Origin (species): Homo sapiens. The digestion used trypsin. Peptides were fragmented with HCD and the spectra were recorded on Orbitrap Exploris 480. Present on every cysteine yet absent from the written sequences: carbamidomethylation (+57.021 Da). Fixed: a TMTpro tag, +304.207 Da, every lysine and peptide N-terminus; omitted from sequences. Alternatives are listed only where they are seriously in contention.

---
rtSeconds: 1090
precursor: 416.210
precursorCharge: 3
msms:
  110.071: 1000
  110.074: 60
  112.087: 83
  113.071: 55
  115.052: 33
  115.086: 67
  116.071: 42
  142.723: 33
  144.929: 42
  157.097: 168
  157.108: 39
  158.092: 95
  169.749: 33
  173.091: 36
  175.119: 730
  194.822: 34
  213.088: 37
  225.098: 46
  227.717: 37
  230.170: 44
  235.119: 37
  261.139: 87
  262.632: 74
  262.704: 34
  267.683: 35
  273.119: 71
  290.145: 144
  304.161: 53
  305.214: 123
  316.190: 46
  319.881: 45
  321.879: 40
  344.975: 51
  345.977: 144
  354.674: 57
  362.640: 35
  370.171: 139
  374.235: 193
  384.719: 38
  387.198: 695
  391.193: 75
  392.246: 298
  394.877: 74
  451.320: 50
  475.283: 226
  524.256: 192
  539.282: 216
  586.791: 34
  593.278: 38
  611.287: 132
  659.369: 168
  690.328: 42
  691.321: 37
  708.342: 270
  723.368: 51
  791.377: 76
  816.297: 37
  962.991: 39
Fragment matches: immonium H 110.071, immonium R-NH3 112.087, y1-H2O+ 157.108, y1-NH3+ 158.092, y1+ 175.119, internal PD 213.088, internal SH 225.098, internal HP 235.119, y4++ 262.632, y2-NH3+ 273.119, y2+ 290.145, tag ion 305.214, y6++ 354.674, y3-NH3+ 370.171, y3+ 387.198, b1+ 392.246, precursor-CH4SO+++ 394.877, b2-CH4SO+ 475.283, y4+ 524.256, b2+ 539.282, y5-H2O+ 593.278, y5+ 611.287, b4-CH4SO+ 659.369, y6-H2O+ 690.328, y6-NH3+ 691.321, y6+ 708.342, b4+ 723.368, y7-CH4SO+ 791.377
Likeliest peptide: SM(ox)PSHPDR (very high, 99%)
Calculated monoisotopic mass: 1245.6097 Da; Intensity explained: 75%